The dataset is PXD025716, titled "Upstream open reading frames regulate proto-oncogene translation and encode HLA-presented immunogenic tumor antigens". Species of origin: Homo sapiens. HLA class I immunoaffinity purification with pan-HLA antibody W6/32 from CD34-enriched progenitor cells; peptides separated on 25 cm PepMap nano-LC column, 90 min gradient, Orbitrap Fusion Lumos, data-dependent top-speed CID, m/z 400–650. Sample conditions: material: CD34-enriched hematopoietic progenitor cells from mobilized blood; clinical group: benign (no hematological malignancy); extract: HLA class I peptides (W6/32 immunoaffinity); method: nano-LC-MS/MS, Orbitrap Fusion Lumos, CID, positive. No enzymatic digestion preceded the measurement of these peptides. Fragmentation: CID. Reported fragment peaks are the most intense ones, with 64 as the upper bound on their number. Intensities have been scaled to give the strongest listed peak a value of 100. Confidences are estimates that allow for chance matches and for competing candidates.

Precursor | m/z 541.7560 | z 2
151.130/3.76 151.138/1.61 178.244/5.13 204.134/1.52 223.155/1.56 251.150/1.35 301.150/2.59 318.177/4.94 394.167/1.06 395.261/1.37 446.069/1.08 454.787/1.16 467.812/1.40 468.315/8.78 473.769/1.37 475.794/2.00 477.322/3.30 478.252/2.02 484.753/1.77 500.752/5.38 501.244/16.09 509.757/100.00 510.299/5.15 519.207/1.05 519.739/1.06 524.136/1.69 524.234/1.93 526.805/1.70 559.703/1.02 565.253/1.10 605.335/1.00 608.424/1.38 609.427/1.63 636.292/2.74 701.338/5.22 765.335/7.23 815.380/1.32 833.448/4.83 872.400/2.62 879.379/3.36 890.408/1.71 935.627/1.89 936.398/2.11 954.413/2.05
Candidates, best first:
1) RM[Oxidation]FNAENGK: very likely
Error: -0.0 ppm | Cleavages seen: 5 of 8 | Protein: Transaldolase (TALDO1, P37837) | Protein positions: 329-337 | Taxon: Homo sapiens
Ion assignments:
151.130/3.76[unassigned] 151.138/1.61[unassigned] 178.244/5.13[unassigned] 204.134/1.52[y2] 223.155/1.56[unassigned] 251.150/1.35[unassigned] 301.150/2.59[y3-NH3] 318.177/4.94[y3] 394.167/1.06[unassigned] 395.261/1.37[unassigned] 446.069/1.08[unassigned] 454.787/1.16[unassigned] 467.812/1.40[unassigned] 468.315/8.78[unassigned] 473.769/1.37[unassigned] 475.794/2.00[unassigned] 477.322/3.30[unassigned] 478.252/2.02[unassigned] 484.753/1.77[unassigned] 500.752/5.38[unassigned] 501.244/16.09[unassigned] 509.757/100.00[p-CH4SO^2] 510.299/5.15[unassigned] 519.207/1.05[unassigned] 519.739/1.06[unassigned] 524.136/1.69[unassigned] 524.234/1.93[unassigned] 526.805/1.70[unassigned] 559.703/1.02[unassigned] 565.253/1.10[b4] 605.335/1.00[unassigned] 608.424/1.38[unassigned] 609.427/1.63[unassigned] 636.292/2.74[b5] 701.338/5.22[b6-CH4SO] 765.335/7.23[b6] 815.380/1.32[b7-CH4SO] 833.448/4.83[unassigned] 872.400/2.62[b8-CH4SO] 879.379/3.36[b7] 890.408/1.71[unassigned] 935.627/1.89[unassigned] 936.398/2.11[b8] 954.413/2.05[unassigned]